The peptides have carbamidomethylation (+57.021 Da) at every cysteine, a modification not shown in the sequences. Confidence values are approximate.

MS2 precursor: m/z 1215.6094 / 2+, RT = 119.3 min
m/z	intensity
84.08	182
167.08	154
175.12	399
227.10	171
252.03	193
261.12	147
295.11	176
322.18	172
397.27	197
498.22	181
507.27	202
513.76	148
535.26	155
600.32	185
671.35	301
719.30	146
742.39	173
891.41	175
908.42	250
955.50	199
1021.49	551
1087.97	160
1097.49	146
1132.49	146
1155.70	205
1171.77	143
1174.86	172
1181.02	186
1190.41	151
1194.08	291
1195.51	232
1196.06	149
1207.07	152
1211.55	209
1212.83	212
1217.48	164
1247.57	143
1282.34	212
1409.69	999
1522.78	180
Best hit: FM(ox)LVDDK(carb)LPELDNVASYVFR, 40%
Measured neutral mass: 2429.204 Da
What each peak is: y1 = 175.12, y5 = 671.35, y6 = 742.39, y8 = 955.50, y12 = 1409.69, y13 = 1522.78, b2 = 295.11, b4 = 507.27, b7 = 908.42, b8 = 1021.49, b10 = 1247.57, b6-H2O = 719.30, p-NH3²⁺ = 1207.07

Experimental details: The specimen is from Haloferax mediterranei ATCC 33500. The sample: strain: R-4 (ATCC 33500); material: membrane fraction (detergent micelles); genotype: wild type; treatment: anaerobic with 50 mM nitrate (denitrifying); time: 6 days anaerobic incubation; medium: 20% salt water with 0.5% yeast extract; extract: Triton X-100 solubilised membrane proteins; method: reversed-phase peptide LC, positive ESI QTOF, Auto MS/MS. Protease: trypsin. Fragmentation method: CID.